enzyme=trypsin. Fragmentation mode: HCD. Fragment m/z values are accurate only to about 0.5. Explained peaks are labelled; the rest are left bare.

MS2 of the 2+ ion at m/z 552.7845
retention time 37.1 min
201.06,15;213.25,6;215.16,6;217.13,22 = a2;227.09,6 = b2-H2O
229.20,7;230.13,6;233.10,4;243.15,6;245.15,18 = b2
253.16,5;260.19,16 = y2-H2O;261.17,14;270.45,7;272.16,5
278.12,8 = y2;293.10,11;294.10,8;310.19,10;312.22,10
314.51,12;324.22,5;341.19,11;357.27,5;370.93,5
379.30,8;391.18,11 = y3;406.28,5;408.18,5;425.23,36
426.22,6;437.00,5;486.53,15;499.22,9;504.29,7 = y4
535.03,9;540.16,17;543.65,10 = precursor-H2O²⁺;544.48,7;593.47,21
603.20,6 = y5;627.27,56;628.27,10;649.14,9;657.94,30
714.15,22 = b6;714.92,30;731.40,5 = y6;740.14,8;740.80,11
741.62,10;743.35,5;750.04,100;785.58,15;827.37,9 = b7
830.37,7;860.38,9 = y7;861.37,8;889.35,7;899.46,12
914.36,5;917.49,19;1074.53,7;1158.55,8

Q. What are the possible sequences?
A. DEEQVLLMK (99%)